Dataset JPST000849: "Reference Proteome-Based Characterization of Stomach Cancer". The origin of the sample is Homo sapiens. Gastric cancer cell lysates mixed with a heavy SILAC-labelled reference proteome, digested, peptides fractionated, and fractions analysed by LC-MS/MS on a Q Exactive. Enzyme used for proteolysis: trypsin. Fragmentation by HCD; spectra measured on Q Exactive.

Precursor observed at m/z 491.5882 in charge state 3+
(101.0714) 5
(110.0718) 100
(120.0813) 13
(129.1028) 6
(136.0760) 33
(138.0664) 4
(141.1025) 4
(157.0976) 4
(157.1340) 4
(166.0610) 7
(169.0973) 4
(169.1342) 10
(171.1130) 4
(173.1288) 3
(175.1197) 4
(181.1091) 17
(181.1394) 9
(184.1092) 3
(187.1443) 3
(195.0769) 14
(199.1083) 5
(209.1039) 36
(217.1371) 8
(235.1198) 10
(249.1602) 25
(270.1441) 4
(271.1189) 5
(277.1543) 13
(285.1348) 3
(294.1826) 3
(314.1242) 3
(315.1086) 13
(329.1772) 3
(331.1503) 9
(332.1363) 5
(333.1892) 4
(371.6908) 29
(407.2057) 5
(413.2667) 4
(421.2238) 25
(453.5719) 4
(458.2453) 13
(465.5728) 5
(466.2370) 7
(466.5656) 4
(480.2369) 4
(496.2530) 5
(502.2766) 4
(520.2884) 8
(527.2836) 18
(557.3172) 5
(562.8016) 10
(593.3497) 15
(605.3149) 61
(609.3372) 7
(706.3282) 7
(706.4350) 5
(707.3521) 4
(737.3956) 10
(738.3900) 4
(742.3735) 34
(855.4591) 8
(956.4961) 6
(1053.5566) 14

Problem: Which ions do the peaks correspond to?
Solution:
* 181.14 = y1
* 458.25 = y3
* 605.31 = y4
* 742.37 = y5
* 371.69 = y5++
* 855.46 = y6
* 1053.56 = y8
* 527.28 = y8++
* 562.80 = y9++
* 421.22 = y10+++
* 453.57 = y11+++
* 195.08 = b2-NH3
* 331.15 = b3-H2O
* 332.14 = b3-NH3
* 184.11 = a2
* 141.10 = internal-AP-CO
* 169.10 = internal-AP
* 171.11 = internal-PT-CO
* 181.11 = internal-HA-CO
* 199.11 = internal-PT
* 209.10 = internal-HA
* 235.12 = internal-PH
* 270.14 = internal-APT
* 285.13 = internal-HF
* 407.21 = internal-HAPT
* 110.07 = imm(H)
* 120.08 = imm(F)
* 136.08 = imm(Y)

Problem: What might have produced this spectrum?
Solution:
1) NPHAPTIHFNYR(+6.02): 0.99